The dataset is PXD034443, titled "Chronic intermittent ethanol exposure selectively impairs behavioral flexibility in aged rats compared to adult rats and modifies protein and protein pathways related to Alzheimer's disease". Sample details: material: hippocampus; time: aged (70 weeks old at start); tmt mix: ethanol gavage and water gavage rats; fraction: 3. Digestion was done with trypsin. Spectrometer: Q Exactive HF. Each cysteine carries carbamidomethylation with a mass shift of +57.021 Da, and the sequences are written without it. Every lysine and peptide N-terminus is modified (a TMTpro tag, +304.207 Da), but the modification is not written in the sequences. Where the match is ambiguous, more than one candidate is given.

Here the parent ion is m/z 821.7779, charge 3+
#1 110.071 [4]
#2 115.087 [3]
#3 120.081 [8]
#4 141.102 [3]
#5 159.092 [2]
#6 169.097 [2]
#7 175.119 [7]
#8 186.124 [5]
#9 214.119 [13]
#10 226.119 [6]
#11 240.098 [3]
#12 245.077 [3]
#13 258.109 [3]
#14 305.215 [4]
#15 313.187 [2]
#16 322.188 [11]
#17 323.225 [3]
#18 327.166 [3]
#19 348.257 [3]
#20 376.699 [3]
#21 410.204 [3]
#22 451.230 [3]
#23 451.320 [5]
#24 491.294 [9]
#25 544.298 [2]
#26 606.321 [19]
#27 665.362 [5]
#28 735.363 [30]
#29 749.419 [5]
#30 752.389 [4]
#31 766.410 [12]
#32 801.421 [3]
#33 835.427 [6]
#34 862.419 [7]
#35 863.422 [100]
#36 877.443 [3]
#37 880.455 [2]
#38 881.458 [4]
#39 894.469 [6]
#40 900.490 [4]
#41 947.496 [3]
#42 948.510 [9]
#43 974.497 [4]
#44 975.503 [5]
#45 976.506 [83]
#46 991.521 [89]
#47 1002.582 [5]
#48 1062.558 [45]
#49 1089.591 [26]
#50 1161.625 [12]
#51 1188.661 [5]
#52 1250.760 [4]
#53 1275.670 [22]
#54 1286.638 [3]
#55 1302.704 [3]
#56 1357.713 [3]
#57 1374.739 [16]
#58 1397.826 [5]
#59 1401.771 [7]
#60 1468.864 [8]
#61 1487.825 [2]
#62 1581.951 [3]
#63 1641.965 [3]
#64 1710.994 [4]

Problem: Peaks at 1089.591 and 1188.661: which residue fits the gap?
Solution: Peak-to-peak difference 99.070; matches valine (V), residue mass 99.068.

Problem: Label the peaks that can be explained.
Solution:
175.12 → y1
322.19 → y2
451.23 → y3
226.12 → y3++
665.36 → y5
766.41 → y6
894.47 → y7
991.52 → y8
1062.56 → y9
1161.63 → y10
1275.67 → y11
1374.74 → y12
1487.83 → y13
491.29 → b1
606.32 → b2
735.36 → b3
863.42 → b4
976.51 → b5
1089.59 → b6
1188.66 → b7
1302.70 → b8
1401.77 → b9
877.44 → y7-NH3
974.50 → y8-NH3
1357.71 → y12-NH3
835.43 → a4
948.51 → a5
141.10 → internal AP-CO
169.10 → internal AP
186.12 → internal VN-CO
214.12 → internal VN
240.10 → internal EQ-H2O
245.08 → internal DE
258.11 → internal EQ
313.19 → internal VNV
327.17 → internal PQT
120.08 → immonium F
159.09 → immonium W
305.22 → cleaved tag

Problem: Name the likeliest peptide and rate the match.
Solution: WDEQLIVNVAPQTTLEFR
Conf.: confident

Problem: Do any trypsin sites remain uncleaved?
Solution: There are none.

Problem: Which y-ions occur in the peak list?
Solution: y1, y2, y3, y5, y6, y7, y8, y9, y10, y11, y12 and y13.

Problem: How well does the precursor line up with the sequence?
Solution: Compared with the calculated m/z (821.7783), the error amounts to -0.5 ppm.